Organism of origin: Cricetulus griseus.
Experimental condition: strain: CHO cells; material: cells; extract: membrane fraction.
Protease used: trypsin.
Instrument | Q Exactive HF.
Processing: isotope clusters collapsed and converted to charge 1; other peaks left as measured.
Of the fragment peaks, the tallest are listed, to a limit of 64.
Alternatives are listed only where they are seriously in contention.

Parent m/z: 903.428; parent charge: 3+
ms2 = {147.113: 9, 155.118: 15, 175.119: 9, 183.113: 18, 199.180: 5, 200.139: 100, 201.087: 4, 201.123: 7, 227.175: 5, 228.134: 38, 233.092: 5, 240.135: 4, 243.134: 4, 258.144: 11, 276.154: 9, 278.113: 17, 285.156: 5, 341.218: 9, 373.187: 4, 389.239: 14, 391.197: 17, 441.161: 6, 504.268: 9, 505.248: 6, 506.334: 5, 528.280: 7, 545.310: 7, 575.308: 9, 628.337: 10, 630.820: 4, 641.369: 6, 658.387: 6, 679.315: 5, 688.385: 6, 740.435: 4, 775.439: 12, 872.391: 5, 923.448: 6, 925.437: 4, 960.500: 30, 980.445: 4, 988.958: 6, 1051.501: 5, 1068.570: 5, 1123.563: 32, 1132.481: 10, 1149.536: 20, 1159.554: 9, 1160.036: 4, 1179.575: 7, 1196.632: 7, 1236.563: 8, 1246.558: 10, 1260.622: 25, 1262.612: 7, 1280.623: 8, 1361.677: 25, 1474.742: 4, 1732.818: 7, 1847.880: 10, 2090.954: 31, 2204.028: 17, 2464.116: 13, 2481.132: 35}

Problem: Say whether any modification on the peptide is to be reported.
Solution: The answer is no.

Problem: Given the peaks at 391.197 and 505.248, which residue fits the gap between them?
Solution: Here the gap is 114.051, a match for asparagine (N) with its residue mass of 114.043.

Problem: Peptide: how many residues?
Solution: It has 23 residues.

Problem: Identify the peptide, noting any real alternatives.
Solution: NIYNLNEDEELTHYGQSLADIEK (99%)

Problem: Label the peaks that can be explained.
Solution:
147.113 → y1+
183.113 → internal SL-H2O
200.139 → a2+
201.123 → internal SL
228.134 → b2+
243.134 → internal EL
258.144 → y2-H2O+
276.154 → y2+
278.113 → internal YN
373.187 → b3-H2O+
389.239 → y3+
391.197 → b3+
504.268 → y4+
505.248 → b4+
575.308 → y5+
630.820 → y11++
688.385 → y6+
960.500 → y9+
980.445 → y17-NH3++
988.958 → y17++
1123.563 → y10+
1159.554 → y20++
1260.622 → y11+
1361.677 → y12+
1474.742 → y13+
1732.818 → y15+
1847.880 → y16+
2090.954 → y18+
2204.028 → y19+
2464.116 → y21-NH3+
2481.132 → y21+

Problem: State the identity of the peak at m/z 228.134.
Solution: m/z 228.134: b2+, the first 2 residues (NI), charge 1+.